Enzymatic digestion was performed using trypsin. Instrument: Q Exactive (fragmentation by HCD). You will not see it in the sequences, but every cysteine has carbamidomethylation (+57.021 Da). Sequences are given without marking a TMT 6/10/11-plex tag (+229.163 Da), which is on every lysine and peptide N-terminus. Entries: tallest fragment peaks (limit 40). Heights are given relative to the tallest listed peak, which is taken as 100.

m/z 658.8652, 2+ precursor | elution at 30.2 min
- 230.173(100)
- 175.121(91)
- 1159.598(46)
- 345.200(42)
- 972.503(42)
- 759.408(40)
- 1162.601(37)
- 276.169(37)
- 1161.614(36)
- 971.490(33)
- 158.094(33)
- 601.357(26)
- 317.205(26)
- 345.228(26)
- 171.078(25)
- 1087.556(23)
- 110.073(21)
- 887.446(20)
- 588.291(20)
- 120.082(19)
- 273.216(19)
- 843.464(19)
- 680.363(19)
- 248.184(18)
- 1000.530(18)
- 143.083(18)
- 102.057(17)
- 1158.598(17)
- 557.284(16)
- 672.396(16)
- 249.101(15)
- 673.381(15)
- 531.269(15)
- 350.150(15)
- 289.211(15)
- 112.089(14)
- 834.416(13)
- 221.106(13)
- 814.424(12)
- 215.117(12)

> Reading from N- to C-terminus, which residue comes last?
Arginine (R)

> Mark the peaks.
175.121 = y_1 +R; 345.228 = y_3 +IG; 887.446 = y_9; 1000.530 = y_10 +L; 317.205 = b_1 +S; 601.357 = b_4 +LGN; 672.396 = b_5 +A; 843.464 = b_7 +GN; 972.503 = b_8 +E; 158.094 = y_1-NH3; 215.117 = y_2-NH3; 289.211 = a_1; 102.057 = imm(E); 112.089 = imm(R-NH3); 230.173 = whole tag

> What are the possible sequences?
SLGNAGNEIGR (prob. 99%)

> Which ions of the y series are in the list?
y1, y3, y9 and y10.

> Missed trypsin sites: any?
Missed sites: 0.

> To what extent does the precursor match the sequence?
We calculate m/z 658.8596, so the error is +8.4 ppm.

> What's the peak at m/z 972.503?
You are looking at b_8 at m/z 972.503, which corresponds to the first 8 residues (SLGNAGNE), charge 1+.